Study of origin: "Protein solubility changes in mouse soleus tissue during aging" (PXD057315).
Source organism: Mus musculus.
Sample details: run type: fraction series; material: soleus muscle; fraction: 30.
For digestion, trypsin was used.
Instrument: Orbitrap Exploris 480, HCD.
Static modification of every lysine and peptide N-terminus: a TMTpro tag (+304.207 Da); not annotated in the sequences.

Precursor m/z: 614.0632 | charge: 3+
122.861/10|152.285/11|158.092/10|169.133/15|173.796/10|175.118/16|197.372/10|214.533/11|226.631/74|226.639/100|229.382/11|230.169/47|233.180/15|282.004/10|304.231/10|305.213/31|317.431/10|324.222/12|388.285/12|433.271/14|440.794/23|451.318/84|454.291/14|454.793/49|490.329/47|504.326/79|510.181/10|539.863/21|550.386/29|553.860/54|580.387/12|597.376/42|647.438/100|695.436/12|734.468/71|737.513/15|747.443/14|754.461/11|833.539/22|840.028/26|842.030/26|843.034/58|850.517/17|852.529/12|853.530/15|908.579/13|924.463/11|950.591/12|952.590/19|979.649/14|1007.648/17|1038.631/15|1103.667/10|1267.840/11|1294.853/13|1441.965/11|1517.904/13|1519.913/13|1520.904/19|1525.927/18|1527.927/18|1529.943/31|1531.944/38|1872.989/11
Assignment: KGNVVSPVK - 99%
Modified residues: only the fixed ones
Formula: C65[13C]21H149N15[15N]6O21
Intensity explained: 41%
Bonds covered: 7 of 8
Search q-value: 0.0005
Source protein: Pro-cathepsin H (Ctsh, P49935)
Protein positions: 123-131
Organism: Mus musculus
Precursor neutral mass: 1839.168 Da
Stretches of unproven order: G2-N3
Fragment ions: 305.213 (tag ion), 324.222 (y3++), 451.318 (y1), 454.793 (b3++), 504.326 (b4++), 550.386 (y2), 553.860 (b5++), 597.376 (b6++), 647.438 (y3), 695.436 (b8++), 734.468 (y4), 737.513 (b1), 833.539 (y5), 908.579 (b3), 979.649 (a4), 1007.648 (b4), 1103.667 (y8)